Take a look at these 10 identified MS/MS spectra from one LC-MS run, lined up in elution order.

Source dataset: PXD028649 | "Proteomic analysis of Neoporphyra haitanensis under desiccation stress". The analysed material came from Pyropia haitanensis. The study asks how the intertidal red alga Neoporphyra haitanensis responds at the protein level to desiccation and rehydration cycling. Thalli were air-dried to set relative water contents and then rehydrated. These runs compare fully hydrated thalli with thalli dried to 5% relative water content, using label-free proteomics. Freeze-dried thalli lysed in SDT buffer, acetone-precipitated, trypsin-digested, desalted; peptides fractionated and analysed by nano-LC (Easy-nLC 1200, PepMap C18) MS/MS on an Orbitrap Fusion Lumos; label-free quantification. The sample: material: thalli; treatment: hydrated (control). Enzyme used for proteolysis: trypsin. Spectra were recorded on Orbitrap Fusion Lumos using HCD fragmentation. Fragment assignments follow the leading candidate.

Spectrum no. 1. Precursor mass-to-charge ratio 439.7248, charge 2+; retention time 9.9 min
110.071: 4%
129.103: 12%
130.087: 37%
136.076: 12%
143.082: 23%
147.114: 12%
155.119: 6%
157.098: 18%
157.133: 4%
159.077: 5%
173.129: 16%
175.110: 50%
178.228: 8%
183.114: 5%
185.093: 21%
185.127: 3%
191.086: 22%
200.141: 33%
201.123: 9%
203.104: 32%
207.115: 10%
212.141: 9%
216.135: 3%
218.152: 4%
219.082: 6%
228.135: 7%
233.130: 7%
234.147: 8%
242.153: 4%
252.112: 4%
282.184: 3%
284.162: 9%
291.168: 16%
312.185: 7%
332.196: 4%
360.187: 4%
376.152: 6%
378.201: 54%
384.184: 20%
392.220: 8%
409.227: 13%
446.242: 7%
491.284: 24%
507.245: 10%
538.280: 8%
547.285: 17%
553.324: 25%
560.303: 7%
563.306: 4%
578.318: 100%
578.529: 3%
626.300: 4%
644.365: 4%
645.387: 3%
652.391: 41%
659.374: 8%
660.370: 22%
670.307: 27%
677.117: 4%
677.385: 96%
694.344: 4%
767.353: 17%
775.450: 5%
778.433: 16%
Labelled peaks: 147.114 is y1 +K | 218.152 is y2 +A | 332.196 is y4 +GG | 446.242 is y5 +N | 547.285 is y6 +T | 660.370 is y7 +L | 219.082 is b2 +SM | 129.103 is y1-H2O | 130.087 is y1-NH3 | 200.141 is y2-H2O | 201.123 is y2-NH3 | 191.086 is a2
Hits:
  SMLTNGGAK (90%)
Chemical formula: C35H63N11O13S | Theoretical neutral mass: 877.4328 Da | Share of listed intensity explained: 19% | Backbone bonds with an ion: 6 of 8 | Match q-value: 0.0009
Further peaks fit a co-eluting peptide: TTVSISGSK [z=2] - 203.104 is b2 | 234.147 is y2 | 291.168 is y3 | 378.201 is y4 | 491.284 is y5 | 578.318 is y6 | 677.385 is y7 | 778.433 is y8

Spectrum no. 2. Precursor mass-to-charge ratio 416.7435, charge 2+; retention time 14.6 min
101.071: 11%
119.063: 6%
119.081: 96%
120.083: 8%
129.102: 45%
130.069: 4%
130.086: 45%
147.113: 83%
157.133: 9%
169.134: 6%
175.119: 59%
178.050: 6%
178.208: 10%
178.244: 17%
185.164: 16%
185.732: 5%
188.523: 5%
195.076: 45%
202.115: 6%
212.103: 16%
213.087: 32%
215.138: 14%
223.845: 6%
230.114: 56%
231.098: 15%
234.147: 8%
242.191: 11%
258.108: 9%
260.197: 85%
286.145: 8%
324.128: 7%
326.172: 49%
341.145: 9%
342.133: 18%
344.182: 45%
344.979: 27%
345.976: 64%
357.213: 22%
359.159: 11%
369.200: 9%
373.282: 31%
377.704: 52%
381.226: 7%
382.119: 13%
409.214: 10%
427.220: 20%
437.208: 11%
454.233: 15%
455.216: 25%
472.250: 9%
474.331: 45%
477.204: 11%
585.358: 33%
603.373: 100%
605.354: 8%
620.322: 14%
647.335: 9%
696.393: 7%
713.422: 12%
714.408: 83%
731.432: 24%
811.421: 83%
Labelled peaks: 147.113 is y1 +K | 260.197 is y2 +L | 373.282 is y3 +L | 474.331 is y4 +T | 603.373 is y5 +E | 731.432 is y6 +Q | 230.114 is b2 +TQ | 359.159 is b3 +E | 129.102 is y1-H2O | 130.086 is y1-NH3 | 585.358 is y5-H2O | 713.422 is y6-H2O | 714.408 is y6-NH3 | 357.213 is y6-H2O++ | 212.103 is b2-H2O | 213.087 is b2-NH3 | 341.145 is b3-H2O | 342.133 is b3-NH3 | 215.138 is int(TL) | 231.098 is int(ET) | 258.108 is int(QE) | 326.172 is int(ETL-H2O) | 344.182 is int(ETL) | 101.071 is imm. Q
Hits:
  TQETLLK (99%)
Chemical formula: C36H65N9O13 | Theoretical neutral mass: 831.4702 Da | Share of listed intensity explained: 55% | Backbone bonds with an ion: 6 of 6 | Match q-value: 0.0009

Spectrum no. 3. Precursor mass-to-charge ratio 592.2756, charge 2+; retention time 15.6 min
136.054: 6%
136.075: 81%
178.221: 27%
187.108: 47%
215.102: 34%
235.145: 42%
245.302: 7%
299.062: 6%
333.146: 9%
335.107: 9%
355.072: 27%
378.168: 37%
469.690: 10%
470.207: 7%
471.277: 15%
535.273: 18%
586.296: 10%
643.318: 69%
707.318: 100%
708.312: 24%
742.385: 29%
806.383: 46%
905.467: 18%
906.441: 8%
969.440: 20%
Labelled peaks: 535.273 is y5 | 707.318 is y7 +GD | 806.383 is y8 +V | 969.440 is y9 +Y | 215.102 is b2 +DV | 378.168 is b3 +Y | 586.296 is y6-CH4SO | 643.318 is y7-CH4SO | 742.385 is y8-CH4SO | 187.108 is a2 | 136.075 is imm. Y
Hits:
  DVYVGDAAM(ox)AR (90%)
Chemical formula: C49H78N14O18S | Theoretical neutral mass: 1182.5339 Da | Share of listed intensity explained: 70% | Backbone bonds with an ion: 4 of 10 | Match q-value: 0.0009

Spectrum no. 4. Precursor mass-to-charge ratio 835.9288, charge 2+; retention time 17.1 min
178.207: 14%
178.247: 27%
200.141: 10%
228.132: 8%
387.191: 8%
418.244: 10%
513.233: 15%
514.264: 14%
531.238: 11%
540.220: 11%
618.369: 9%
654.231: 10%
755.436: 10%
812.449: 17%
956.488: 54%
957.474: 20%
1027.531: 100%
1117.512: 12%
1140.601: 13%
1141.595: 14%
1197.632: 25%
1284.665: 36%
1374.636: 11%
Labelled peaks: 418.244 is y4 | 812.449 is y8 | 956.488 is y10 +GS | 1027.531 is y11 +A | 514.264 is y11++ | 1140.601 is y12 +I | 1197.632 is y13 +G | 1284.665 is y14 +S | 387.191 is b4 | 531.238 is b6 +SG | 513.233 is b6-H2O | 1141.595 is y12 13C
Hits:
  SGLESGIAGSGHTVAATR (90%)
Chemical formula: C68H115N23O26 | Theoretical neutral mass: 1669.8384 Da | Share of listed intensity explained: 69% | Backbone bonds with an ion: 7 of 17 | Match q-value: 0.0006

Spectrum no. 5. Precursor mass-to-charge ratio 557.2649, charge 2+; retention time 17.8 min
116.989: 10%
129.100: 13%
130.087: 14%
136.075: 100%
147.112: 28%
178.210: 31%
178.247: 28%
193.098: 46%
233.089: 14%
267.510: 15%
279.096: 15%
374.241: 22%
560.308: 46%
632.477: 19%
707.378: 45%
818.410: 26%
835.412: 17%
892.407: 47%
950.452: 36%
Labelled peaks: 147.112 is y1 +K | 374.241 is y4 +AGV | 560.308 is y6 +GE | 707.378 is y7 +F | 950.452 is y9 +DQ | 279.096 is b2 +YD | 130.087 is y1-NH3 | 818.410 is y8-NH3 | 136.075 is imm. Y
Hits:
  YDQFGEAGVK (99%)
Chemical formula: C50H72N12O17 | Theoretical neutral mass: 1112.5138 Da | Share of listed intensity explained: 58% | Backbone bonds with an ion: 6 of 9 | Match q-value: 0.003

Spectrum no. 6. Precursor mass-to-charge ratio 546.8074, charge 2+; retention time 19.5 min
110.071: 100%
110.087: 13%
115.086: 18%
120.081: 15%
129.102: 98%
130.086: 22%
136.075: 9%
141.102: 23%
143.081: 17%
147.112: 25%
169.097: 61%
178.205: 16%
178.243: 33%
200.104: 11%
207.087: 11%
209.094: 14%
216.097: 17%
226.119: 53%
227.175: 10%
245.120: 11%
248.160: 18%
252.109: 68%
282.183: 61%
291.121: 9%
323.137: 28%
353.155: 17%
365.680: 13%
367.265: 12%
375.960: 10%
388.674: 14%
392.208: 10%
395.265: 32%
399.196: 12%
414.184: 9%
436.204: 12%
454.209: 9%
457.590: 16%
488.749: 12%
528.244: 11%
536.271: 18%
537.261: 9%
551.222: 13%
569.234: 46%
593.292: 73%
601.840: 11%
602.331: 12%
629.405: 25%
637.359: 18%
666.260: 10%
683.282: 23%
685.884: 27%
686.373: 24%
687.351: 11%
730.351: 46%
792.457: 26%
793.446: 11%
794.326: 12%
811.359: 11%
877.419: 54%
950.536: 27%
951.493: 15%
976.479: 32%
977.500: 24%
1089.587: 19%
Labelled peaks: 147.112 is y1 +K | 629.405 is y6 | 792.457 is y7 +Y | 950.536 is y9 +GT | 143.081 is b2 +AA | 200.104 is b3 +G | 129.102 is y1-H2O | 130.086 is y1-NH3 | 115.086 is a2 | 136.075 is imm. Y
Hits:
  AAGTYAQIVAK (90%)
Chemical formula: C49H81N13O15 | Theoretical neutral mass: 1091.5975 Da | Share of listed intensity explained: 18% | Backbone bonds with an ion: 5 of 10 | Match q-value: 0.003

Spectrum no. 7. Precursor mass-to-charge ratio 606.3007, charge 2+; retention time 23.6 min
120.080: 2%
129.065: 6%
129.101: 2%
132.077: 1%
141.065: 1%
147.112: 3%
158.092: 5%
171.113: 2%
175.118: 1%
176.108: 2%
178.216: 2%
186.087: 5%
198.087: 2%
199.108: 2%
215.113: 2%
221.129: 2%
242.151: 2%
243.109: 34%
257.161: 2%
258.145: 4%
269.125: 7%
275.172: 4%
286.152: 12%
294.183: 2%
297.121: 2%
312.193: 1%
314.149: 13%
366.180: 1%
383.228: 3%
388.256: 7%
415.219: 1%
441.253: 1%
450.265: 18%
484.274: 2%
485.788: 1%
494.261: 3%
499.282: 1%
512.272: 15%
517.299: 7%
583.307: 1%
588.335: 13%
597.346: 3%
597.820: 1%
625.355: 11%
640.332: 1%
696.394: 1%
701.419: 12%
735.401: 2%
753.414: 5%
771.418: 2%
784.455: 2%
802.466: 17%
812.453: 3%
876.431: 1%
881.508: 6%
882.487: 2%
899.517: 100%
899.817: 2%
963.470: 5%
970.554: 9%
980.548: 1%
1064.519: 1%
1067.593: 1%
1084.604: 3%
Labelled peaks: 175.118 is y1 +R | 876.431 is y8 | 963.470 is y9 +S | 1064.519 is y10 +T | 158.092 is y1-NH3 | 257.161 is y2-NH3 | 221.129 is a2 | 120.080 is imm. F
Hits:
  FTSSDTLDAVR (90%)
Chemical formula: C51H82N14O20 | Theoretical neutral mass: 1210.5830 Da | Share of listed intensity explained: 5% | Backbone bonds with an ion: 4 of 10 | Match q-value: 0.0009
Further peaks fit a co-eluting peptide: GANAPTLAEIQK [z=2] - 129.065 is b2 | 147.112 is y1 | 243.109 is b3 | 275.172 is y2 | 388.256 is y3 | 517.299 is y4 | 588.335 is y5 | 701.419 is y6 | 802.466 is y7 | 899.517 is y8 | 970.554 is y9 | 1084.604 is y10

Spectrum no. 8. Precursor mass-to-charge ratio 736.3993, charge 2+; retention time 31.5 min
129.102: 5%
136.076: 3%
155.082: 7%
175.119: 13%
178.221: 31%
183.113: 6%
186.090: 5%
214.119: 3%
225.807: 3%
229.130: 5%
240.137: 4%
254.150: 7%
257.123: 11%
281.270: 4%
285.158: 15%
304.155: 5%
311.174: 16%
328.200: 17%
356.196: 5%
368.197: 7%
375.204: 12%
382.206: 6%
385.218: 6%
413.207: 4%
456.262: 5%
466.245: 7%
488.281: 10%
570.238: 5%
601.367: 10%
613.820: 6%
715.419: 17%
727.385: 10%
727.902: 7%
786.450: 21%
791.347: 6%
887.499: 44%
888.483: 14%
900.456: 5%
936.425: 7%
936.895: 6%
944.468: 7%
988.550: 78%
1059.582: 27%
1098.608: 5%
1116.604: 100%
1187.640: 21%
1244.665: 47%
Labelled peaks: 175.119 is y1 +R | 375.204 is y3 +AE | 488.281 is y4 +L | 601.367 is y5 +L | 715.419 is y6 +N | 786.450 is y7 +A | 887.499 is y8 +T | 988.550 is y9 +T | 1059.582 is y10 +A | 1116.604 is y11 +G | 1187.640 is y12 +A | 1244.665 is y13 +G | 285.158 is b4 | 356.196 is b5 +A | 1098.608 is y11-H2O | 613.820 is y13-H2O++ | 466.245 is b7-H2O | 328.200 is a5 | 727.385 is precursor-H2O++ | 214.119 is int(GVG)
Hits:
  AGVGAGATTANLLAER (99%)
Chemical formula: C61H106N20O22 | Theoretical neutral mass: 1470.7791 Da | Share of listed intensity explained: 70% | Backbone bonds with an ion: 12 of 15 | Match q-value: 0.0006

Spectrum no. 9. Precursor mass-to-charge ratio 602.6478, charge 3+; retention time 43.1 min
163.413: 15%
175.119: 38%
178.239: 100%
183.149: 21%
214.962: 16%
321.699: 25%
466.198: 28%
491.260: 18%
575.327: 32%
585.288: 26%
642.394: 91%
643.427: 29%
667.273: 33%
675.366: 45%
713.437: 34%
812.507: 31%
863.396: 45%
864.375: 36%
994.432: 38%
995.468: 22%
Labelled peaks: 175.119 is y1 +R | 642.394 is y6 | 321.699 is y6++ | 713.437 is y7 +A | 812.507 is y8 +V | 667.273 is b7 | 863.396 is b9 +PV | 994.432 is b10 +M
Hits:
  NPPDGGEPVMVAPLVSAR (90%)
Chemical formula: C78H128N22O25S | Theoretical neutral mass: 1804.9142 Da | Share of listed intensity explained: 46% | Backbone bonds with an ion: 6 of 17 | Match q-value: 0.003

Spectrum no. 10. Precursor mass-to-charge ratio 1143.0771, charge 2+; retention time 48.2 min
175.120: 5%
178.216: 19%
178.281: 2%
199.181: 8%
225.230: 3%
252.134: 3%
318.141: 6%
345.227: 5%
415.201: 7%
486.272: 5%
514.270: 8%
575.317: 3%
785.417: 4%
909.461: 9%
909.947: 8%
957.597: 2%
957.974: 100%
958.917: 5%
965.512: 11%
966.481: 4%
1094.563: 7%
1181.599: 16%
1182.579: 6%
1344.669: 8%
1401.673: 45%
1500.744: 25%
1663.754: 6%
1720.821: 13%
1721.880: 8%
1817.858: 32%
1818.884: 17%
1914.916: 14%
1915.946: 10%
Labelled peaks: 175.120 is y1 +R | 345.227 is y3 +AV | 575.317 is y5 +TE | 965.512 is y9 | 1094.563 is y10 +E | 1181.599 is y11 +S | 1344.669 is y12 +Y | 1401.673 is y13 +G | 1500.744 is y14 +V | 1720.821 is y16 +GY | 1817.858 is y17 +P | 909.461 is y17++ | 1914.916 is y18 +P | 957.974 is y18++ | 785.417 is b8 | 199.181 is a2 | 252.134 is int(PPG) | 415.201 is int(PPGY) | 514.270 is int(PPGYV)
Hits:
  LIGSPPGYVGYSEGGYLTEAVR (99%)
Chemical formula: C104H157N25O33 | Theoretical neutral mass: 2284.1376 Da | Share of listed intensity explained: 76% | Backbone bonds with an ion: 12 of 21 | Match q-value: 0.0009